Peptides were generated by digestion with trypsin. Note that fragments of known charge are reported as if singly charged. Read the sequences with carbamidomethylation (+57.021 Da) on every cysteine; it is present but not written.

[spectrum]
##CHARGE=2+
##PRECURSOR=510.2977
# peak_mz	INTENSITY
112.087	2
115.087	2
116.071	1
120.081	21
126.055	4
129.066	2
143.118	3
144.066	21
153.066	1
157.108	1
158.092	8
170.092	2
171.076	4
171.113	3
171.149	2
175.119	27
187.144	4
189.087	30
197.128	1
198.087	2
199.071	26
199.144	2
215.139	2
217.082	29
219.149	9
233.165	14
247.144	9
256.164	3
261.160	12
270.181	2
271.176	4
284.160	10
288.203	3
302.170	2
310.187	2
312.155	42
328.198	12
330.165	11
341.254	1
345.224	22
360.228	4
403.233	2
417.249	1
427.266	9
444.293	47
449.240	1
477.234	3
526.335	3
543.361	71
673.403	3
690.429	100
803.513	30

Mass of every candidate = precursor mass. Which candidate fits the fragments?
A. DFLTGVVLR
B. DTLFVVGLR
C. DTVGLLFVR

B

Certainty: almost certain, 99%
Ions assigned:
- 175.12: y1 +R
- 288.20: y2 +L
- 345.22: y3 +G
- 444.29: y4 +V
- 543.36: y5 +V
- 690.43: y6 +F
- 803.51: y7 +L
- 217.08: b2 +DT
- 330.17: b3 +L
- 477.23: b4 +F
- 157.11: y1-H2O
- 158.09: y1-NH3
- 271.18: y2-NH3
- 328.20: y3-NH3
- 427.27: y4-NH3
- 526.34: y5-NH3
- 673.40: y6-NH3
- 199.07: b2-H2O
- 312.16: b3-H2O
- 189.09: a2
- 302.17: a3
- 449.24: a4
- 143.12: internal GL-CO
- 171.11: internal GL
- 171.15: internal VV-CO
- 187.14: internal TL-CO
- 197.13: internal TL-H2O
- 199.14: internal VV
- 215.14: internal TL
- 219.15: internal FV-CO
- 233.17: internal LF-CO
- 247.14: internal FV
- 256.16: internal VVG
- 261.16: internal LF
- 270.18: internal VGL
- 360.23: internal LFV
- 403.23: internal FVVG
- 112.09: imm(R-NH3)
- 120.08: imm(F)